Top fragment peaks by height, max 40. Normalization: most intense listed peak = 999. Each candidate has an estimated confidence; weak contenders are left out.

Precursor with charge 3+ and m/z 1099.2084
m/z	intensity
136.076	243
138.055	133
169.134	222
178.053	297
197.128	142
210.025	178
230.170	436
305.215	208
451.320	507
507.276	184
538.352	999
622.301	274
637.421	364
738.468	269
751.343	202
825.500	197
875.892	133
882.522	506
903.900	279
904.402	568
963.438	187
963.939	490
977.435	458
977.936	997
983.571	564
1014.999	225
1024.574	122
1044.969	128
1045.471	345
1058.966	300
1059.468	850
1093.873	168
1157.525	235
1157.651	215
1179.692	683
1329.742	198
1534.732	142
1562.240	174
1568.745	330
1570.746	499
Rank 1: [+304.2071]-SDDEIRYEC[+57.0215]NYGFYPVTGSTVSK[+304.2071], 99%
Mods: a TMTpro tag on the N-terminus, carbamidomethylation on C9 and a TMTpro tag on K23
Chemical formula: C133[13C]14H221N31[15N]4O48S
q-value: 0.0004
Measured neutral mass: 3294.603 Da
Peak annotations: Y immonium (136.076); int. PV-28 (169.134); int. PV (197.128); cleaved tag (305.215); y1 (451.320); b2 (507.276); y2 (538.352); b3 (622.301); y3 (637.421); y4 (738.468); b4 (751.343); y5 (825.500); y6 (882.522); b12^2+ (903.900); b12^2+ isotope (904.402); b13^2+ (977.435); b13^2+ isotope (977.936); y7 (983.571); b14^2+ (1058.966); y9 (1179.692)

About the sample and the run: Organisms in this study: Acyrthosiphon pisum and Mus musculus. Experimental condition: material: tissue membrane protein fraction (pooled TMT mix of six tissues); tmt channels: kidney, heart, brain, liver, brown adipose tissue, white adipose tissue (2 replicates each), tissue mixture; extract: SDC-ACE enriched de-palmitoylated peptides; method: TMTpro labelling, high pH RP fractionation, Orbitrap Exploris 480, HCD; fraction: high pH fraction 04. The peptides result from digestion with trypsin. The fragmentation method was HCD.